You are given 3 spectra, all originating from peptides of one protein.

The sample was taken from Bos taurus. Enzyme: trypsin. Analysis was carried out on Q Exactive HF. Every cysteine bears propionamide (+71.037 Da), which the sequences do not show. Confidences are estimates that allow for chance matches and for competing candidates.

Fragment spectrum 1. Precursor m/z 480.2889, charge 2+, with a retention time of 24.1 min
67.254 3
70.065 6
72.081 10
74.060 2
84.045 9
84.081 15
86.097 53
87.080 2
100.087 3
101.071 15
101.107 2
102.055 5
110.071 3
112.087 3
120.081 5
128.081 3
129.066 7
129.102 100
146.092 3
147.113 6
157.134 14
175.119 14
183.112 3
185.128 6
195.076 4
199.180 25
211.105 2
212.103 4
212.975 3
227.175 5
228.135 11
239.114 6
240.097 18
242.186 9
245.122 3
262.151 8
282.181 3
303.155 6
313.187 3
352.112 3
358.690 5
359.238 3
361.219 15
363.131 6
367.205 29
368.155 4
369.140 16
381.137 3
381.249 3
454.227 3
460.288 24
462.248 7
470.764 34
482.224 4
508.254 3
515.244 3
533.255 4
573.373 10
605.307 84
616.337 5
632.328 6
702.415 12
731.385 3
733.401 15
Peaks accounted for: 70.065 imm(P) | 74.060 imm(T) | 84.081 imm(K-NH3) | 86.097 imm(L/I) | 101.107 imm(K) | 112.087 imm(R-NH3) | 175.119 y1 | 199.180 a2 | 227.175 b2 | 303.155 y5++ | 358.690 y6-NH3++ | 367.205 y6++ | 508.254 y4 | 605.307 y5 | 733.401 y6
Peptide candidates:
1) LLKPMTTR (0.85)

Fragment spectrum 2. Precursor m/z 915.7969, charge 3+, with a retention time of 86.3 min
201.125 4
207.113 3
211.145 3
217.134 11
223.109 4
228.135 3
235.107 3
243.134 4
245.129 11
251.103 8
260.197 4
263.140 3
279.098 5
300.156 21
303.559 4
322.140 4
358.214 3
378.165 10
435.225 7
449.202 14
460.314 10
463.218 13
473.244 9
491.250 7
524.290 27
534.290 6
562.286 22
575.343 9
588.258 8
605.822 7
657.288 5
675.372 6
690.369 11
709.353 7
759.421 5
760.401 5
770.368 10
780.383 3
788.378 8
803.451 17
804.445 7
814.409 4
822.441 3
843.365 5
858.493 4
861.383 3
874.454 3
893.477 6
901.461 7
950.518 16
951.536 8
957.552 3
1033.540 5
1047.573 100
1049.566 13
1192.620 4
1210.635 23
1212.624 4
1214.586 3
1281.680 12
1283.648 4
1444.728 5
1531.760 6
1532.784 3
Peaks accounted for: 201.125 internal SI | 207.113 internal YA-CO | 217.134 internal PF-CO | 223.109 internal YS-CO | 235.107 internal YA | 245.129 internal PF | 251.103 internal YS | 260.197 y2 | 263.140 internal YV | 279.098 internal DY | 300.156 b3 | 322.140 internal TGY | 358.214 internal PFL | 378.165 internal DYV | 435.225 a4 | 460.314 y4 | 463.218 b4 | 491.250 internal IDYV | 524.290 y9++ | 534.290 a5 | 562.286 b5 | 575.343 y5 | 605.822 y10++ | 675.372 b6 | 690.369 y6 | 803.451 y7 | 822.441 b7 | 893.477 b8 | 950.518 y8 | 1033.540 b10-H2O | 1047.573 y9 | 1192.620 y10-H2O | 1210.635 y10 | 1281.680 y11 | 1444.728 y12 | 1531.760 y13
Peptide candidates:
1) AIDYVIFATGYSYAYPFLDDSIIK (0.99)

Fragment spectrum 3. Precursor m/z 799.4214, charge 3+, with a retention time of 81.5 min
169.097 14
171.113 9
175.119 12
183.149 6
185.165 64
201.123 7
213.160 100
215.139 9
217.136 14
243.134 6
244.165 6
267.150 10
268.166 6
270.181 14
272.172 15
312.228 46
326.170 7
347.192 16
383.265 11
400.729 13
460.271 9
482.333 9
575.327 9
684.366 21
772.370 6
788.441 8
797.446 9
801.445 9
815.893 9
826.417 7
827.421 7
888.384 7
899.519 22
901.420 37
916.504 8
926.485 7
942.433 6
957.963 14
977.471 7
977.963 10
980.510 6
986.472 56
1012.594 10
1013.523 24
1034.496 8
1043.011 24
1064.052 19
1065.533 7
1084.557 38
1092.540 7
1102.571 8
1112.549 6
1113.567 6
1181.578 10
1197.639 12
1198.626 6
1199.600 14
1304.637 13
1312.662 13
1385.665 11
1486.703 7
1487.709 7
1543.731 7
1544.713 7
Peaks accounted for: 171.113 internal IG | 185.165 a2 | 201.123 internal LS | 213.160 b2 | 215.139 internal EL-CO | 243.134 internal EL | 270.181 internal VIG | 312.228 b3 | 347.192 y3 | 383.265 internal LVIG | 460.271 y4 | 482.333 b5 | 684.366 y6 | 772.370 y14++ | 797.446 y7 | 815.893 y15++ | 901.420 y17++ | 926.485 y8 | 957.963 y18++ | 977.471 y19-H2O++ | 977.963 y19-NH3++ | 986.472 y19++ | 1013.523 y9 | 1034.496 y20-NH3++ | 1043.011 y20++ | 1084.557 y10 | 1092.540 y21++ | 1181.578 b12-H2O | 1197.639 y11 | 1198.626 parent++ | 1199.600 b12 | 1312.662 y12 | 1486.703 y13 | 1487.709 y13 13C | 1543.731 y14
Peptide candidates:
1) VLVIGLGNSGCDIASELSHIAEK (0.99)

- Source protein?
  Flavin-containing monooxygenase 3 (FMO3, Q8HYJ9).

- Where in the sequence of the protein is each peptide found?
  VLVIGLGNSGCDIASELSHIAEK (187-209), AIDYVIFATGYSYAYPFLDDSIIK (321-344), LLKPMTTR (493-500).

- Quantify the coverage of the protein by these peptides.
  55 of 532 residues (10%).